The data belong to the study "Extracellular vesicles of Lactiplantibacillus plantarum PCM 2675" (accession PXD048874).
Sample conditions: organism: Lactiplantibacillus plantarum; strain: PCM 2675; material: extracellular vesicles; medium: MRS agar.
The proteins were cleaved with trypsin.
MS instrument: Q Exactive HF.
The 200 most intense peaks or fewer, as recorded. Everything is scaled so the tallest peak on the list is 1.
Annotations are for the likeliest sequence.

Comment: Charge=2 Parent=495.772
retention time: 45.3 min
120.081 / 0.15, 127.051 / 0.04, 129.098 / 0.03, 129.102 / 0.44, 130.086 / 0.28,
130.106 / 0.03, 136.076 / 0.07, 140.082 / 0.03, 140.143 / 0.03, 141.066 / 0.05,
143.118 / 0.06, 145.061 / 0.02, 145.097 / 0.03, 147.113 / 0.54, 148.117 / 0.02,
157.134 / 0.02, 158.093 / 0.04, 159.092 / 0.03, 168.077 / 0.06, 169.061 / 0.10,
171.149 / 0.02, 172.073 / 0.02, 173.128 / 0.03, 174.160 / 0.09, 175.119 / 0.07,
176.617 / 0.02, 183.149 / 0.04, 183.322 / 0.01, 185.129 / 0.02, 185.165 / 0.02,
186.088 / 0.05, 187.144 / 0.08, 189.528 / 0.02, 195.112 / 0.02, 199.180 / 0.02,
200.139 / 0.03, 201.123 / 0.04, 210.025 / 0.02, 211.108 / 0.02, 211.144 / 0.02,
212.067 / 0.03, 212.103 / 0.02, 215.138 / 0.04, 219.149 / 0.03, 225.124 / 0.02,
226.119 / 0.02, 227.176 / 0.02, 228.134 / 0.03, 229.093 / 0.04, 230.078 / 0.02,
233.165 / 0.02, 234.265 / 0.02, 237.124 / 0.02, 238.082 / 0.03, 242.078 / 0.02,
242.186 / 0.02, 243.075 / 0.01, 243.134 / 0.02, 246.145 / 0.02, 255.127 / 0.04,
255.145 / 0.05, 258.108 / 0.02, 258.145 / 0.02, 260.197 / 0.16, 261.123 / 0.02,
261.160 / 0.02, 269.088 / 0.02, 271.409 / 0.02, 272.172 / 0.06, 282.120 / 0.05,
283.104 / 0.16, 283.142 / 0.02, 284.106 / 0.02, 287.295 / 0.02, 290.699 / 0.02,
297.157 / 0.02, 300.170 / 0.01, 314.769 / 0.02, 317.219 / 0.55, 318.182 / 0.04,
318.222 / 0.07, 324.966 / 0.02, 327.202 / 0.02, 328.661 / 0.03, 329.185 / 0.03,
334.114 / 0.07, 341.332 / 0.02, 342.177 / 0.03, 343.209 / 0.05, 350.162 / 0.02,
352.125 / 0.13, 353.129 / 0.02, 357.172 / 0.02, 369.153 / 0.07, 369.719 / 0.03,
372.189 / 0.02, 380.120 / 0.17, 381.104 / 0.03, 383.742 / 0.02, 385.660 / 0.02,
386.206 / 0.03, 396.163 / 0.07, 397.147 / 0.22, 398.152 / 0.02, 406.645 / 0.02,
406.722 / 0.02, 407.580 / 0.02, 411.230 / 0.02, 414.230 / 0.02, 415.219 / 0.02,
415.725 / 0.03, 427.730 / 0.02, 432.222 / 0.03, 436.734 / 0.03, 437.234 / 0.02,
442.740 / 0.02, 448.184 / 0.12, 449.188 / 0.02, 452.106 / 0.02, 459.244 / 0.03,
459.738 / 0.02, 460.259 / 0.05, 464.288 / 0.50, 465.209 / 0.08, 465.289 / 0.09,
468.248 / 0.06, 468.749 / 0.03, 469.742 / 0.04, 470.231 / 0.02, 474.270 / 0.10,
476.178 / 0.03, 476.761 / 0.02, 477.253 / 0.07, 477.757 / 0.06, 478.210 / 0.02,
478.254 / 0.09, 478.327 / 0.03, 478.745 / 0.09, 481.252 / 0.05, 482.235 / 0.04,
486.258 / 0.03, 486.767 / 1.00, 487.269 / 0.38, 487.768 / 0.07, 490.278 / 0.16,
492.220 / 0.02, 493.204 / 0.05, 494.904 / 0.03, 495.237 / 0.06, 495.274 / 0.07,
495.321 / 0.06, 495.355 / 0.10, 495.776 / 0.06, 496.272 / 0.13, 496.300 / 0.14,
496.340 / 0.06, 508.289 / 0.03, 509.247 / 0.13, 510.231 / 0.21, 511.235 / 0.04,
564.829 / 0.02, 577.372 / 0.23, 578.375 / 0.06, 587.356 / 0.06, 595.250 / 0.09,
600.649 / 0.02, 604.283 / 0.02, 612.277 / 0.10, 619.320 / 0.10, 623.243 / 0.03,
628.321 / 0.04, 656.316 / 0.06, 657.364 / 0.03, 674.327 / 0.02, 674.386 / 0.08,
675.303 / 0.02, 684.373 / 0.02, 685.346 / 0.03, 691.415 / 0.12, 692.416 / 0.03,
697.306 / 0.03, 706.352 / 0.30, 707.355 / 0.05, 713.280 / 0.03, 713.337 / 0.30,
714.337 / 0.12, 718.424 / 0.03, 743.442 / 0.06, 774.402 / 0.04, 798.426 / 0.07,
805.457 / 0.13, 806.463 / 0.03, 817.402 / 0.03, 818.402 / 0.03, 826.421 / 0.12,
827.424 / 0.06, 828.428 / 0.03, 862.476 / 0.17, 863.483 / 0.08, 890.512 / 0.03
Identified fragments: 147.113 (y1+), 260.197 (y2+), 317.219 (y3+), 464.288 (y4+), 577.372 (y5+), 691.415 (y6+), 805.457 (y7+), 862.476 (y8+), 186.088 (b2+), 674.327 (b6+), 129.102 (y1-H2O+), 130.086 (y1-NH3+), 242.186 (y2-H2O+), 674.386 (y6-NH3+), 168.077 (b2-H2O+), 169.061 (b2-NH3+), 282.120 (b3-H2O+), 283.104 (b3-NH3+), 396.163 (b4-H2O+), 397.147 (b4-NH3+), 509.247 (b5-H2O+), 510.231 (b5-NH3+), 656.316 (b6-H2O+), 713.337 (b7-H2O+), 826.421 (b8-H2O+), 158.093 (a2+), 486.767 (parent-H2O++), 495.776 (parent++), 172.073 (internal GN), 200.139 (internal NL-CO), 228.134 (internal NL), 229.093 (internal NN), 233.165 (internal LF-CO), 261.160 (internal LF), 318.182 (internal LFG), 342.177 (internal NNL), 432.222 (internal NLFG), 120.081 (imm. F), 130.106 (y1-H2O+ 13C), 148.117 (y1+ 13C), 284.106 (b3-NH3+ 13C), 318.222 (y3+ 13C), 398.152 (b4-NH3+ 13C), 465.289 (y4+ 13C), 487.269 (parent-H2O++ 13C), 487.768 (parent-H2O++ 13C2), 511.235 (b5-NH3+ 13C), 578.375 (y5+ 13C), 692.416 (y6+ 13C), 714.337 (b7-H2O+ 13C), 806.463 (y7+ 13C), 827.424 (b8-H2O+ 13C), 828.428 (b8-H2O+ 13C2), 863.483 (y8+ 13C)
Best candidate: QGNNLFGIK
Match probability: 99%
PTMs: none
Theoretical neutral mass: 989.5294 Da
Intensity explained: 55%
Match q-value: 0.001
Residues whose order the peaks leave open: none